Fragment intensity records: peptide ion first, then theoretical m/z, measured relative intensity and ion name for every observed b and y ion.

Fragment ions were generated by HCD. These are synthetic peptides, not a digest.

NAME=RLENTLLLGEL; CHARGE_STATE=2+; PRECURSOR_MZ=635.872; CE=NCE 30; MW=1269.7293
#Mass, Height, assignment
132.102, 14, y1
261.145, 6, y2
318.166, 12, y3
364.208, 11, b6(2+)
399.235, 3, b3
420.751, 15, b7(2+)
431.250, 10, y4
477.293, 7, b8(2+)
505.803, 4, b9(2+)
544.334, 3, y5
614.326, 13, b5
727.410, 48, b6
840.494, 100, b7
953.578, 56, b8
1010.599, 34, b9
1139.642, 16, b10
//

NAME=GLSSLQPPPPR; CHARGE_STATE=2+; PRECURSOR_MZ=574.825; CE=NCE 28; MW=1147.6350
#Mass, Height, assignment
171.113, 4, b2
258.145, 2, b3
282.169, 3, y5(2+)
345.177, 3, b4
369.224, 4, y3
458.261, 5, b5
466.277, 7, y4
546.314, 1, y10(2+)
563.330, 100, y5
586.320, 6, b6
683.372, 1, b7
691.389, 19, y6
804.473, 6, y7
891.505, 3, y8
978.537, 5, y9
//

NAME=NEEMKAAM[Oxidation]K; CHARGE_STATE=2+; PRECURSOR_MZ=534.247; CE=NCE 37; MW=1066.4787
#Mass, Height, assignment
147.113, 99, y1
244.093, 99, b2
294.148, 37, y2
348.183, 11, y6(2+)
365.185, 32, y3
373.135, 55, b3
436.222, 100, y4
477.225, 10, y8(2+)
564.317, 52, y5
695.358, 49, y6
703.308, 10, b6
774.345, 14, b7
824.400, 41, y7
953.443, 9, y8
//

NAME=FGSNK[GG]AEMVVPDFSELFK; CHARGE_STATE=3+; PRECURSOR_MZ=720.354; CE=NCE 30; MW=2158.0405
#Mass, Height, assignment
147.113, 4, y1
204.136, 1, y3(2+)
205.097, 3, b2
294.181, 3, y2
406.172, 2, b4
407.265, 4, y3
424.698, 3, b7(2+)
443.221, 2, y7(2+)
490.219, 13, b8(2+)
491.748, 55, y8(2+)
536.308, 2, y4
539.753, 9, b9(2+)
541.282, 5, y9(2+)
623.340, 5, y5
648.310, 6, b5
719.347, 5, b6
770.408, 13, y6
848.390, 13, b7
885.435, 11, y7
979.430, 25, b8
982.488, 100, y8
1078.499, 25, b9
1081.556, 10, y9
1177.567, 5, b10
1180.625, 2, y10
//

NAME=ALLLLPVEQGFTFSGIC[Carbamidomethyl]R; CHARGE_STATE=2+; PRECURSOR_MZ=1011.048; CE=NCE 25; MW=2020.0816
#Mass, Height, assignment
175.119, 1, y1
185.128, 5, b2
298.213, 44, b3
335.150, 4, y2
411.297, 83, b4
505.255, 4, y4
524.381, 34, b5
592.287, 5, y5
621.433, 2, b6
720.502, 2, b7
739.356, 4, y6
749.361, 38, y13(2+)
805.903, 13, y14(2+)
840.403, 5, y7
849.544, 1, b8
862.445, 2, y15(2+)
918.987, 1, y16(2+)
977.603, 1, b9
987.472, 3, y8
1044.493, 9, y9
1172.552, 6, y10
1301.594, 7, y11
1400.663, 2, y12
1497.715, 100, y13
1610.800, 9, y14
1723.884, 1, y15
//

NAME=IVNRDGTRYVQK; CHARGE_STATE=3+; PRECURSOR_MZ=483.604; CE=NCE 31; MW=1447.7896
#Mass, Height, assignment
147.113, 28, y1
213.160, 9, b2
275.171, 2, y2
426.240, 51, y7(2+)
456.754, 12, b8(2+)
537.303, 3, y4
538.286, 15, b9(2+)
587.820, 56, b10(2+)
598.331, 38, b5
618.826, 28, y10(2+)
651.849, 100, b11(2+)
668.360, 35, y11(2+)
//

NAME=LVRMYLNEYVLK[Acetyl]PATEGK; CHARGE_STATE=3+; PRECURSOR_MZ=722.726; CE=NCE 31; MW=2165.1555
#Mass, Height, assignment
147.113, 4, y1
204.134, 7, y2
301.661, 4, y6(2+)
333.177, 3, y3
386.714, 6, y7(2+)
434.225, 8, y4
505.262, 3, y5
510.271, 12, b8(2+)
591.802, 2, b9(2+)
602.314, 100, y6
663.365, 3, b5
772.420, 29, y7
776.449, 8, b6
885.504, 36, y8
890.492, 12, b7
984.572, 17, y9
1019.534, 50, b8
1147.636, 3, y10
1182.598, 31, b9
1281.666, 12, b10
1394.750, 9, b11
//

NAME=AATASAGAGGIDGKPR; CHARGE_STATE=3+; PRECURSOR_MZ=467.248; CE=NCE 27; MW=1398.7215
#Mass, Height, assignment
143.081, 19, b2
229.148, 4, y4(2+)
244.129, 12, b3
272.172, 10, y2
286.661, 4, y5(2+)
315.166, 2, b4
343.203, 3, y6(2+)
371.714, 4, y7(2+)
400.225, 14, y8(2+)
402.198, 2, b5
435.743, 9, y9(2+)
457.288, 14, y4
464.254, 49, y10(2+)
499.773, 38, y11(2+)
543.289, 100, y12(2+)
572.315, 25, y5
578.807, 43, y13(2+)
629.331, 49, y14(2+)
664.849, 6, y15(2+)
685.399, 4, y6
742.421, 7, y7
799.442, 20, y8
870.479, 4, y9
927.501, 12, y10
998.538, 2, y11
1085.570, 2, y12
//

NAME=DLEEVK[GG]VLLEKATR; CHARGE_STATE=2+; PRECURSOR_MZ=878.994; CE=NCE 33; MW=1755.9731
#Mass, Height, assignment
175.119, 11, y1
229.118, 33, b2
276.167, 10, y2
347.204, 21, y3
358.161, 43, b3
475.299, 34, y4
487.203, 52, b4
586.272, 14, b5
586.362, 19, y9(2+)
604.341, 33, y5
635.896, 25, y10(2+)
700.417, 23, y11(2+)
717.425, 53, y6
764.938, 19, y12(2+)
821.480, 10, y13(2+)
828.410, 11, b6
830.509, 91, y7
927.478, 6, b7
929.578, 100, y8
1040.562, 4, b8
1153.646, 4, b9
1171.716, 86, y9
1270.784, 32, y10
1399.827, 15, y11
1528.869, 6, y12
//

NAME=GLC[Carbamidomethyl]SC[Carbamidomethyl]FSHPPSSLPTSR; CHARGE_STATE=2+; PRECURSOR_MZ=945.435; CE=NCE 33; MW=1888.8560
#Mass, Height, assignment
175.119, 3, y1
331.143, 3, b3
418.175, 1, b4
460.251, 12, y4
471.256, 5, y9(2+)
539.786, 3, y10(2+)
573.336, 2, y5
660.367, 2, y6
725.275, 1, b6
736.851, 2, y13(2+)
747.400, 2, y7
780.367, 3, y14(2+)
812.307, 2, b7
844.452, 12, y8
860.383, 5, y15(2+)
941.505, 100, y9
949.365, 22, b8
1046.418, 2, b9
1078.564, 9, y10
1165.596, 6, y11
1312.664, 3, y12
1430.619, 3, b13
1472.695, 1, y13
//

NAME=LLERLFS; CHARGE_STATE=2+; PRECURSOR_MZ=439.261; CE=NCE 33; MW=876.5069
#Mass, Height, assignment
106.050, 6, y1
227.175, 8, b2
253.118, 4, y2
256.663, 2, b4(2+)
512.319, 15, b4
522.303, 12, y4
625.403, 11, b5
651.346, 100, y5
764.430, 76, y6
772.472, 4, b6
//

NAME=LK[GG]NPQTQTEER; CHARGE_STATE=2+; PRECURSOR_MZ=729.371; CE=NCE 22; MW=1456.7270
#Mass, Height, assignment
175.119, 4, y1
304.162, 6, y2
356.229, 43, b2
433.204, 4, y3
470.272, 66, b3
494.738, 2, y8(2+)
534.252, 9, y4
551.760, 6, y9(2+)
662.310, 7, y5
672.829, 16, y10(2+)
695.383, 6, b5
763.358, 15, y6
796.431, 5, b6
891.417, 2, y7
924.490, 5, b7
988.469, 100, y8
1102.512, 100, y9
1154.580, 4, b9
1283.623, 4, b10
//

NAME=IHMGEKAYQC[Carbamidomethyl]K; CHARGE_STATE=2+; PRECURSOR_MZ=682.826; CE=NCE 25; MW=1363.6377
#Mass, Height, assignment
251.150, 78, b2
307.143, 22, y2
382.191, 22, b3
557.755, 11, y9(2+)
609.773, 11, b10(2+)
626.284, 89, y10(2+)
983.461, 44, y8
1058.509, 11, b9
1114.502, 100, y9
//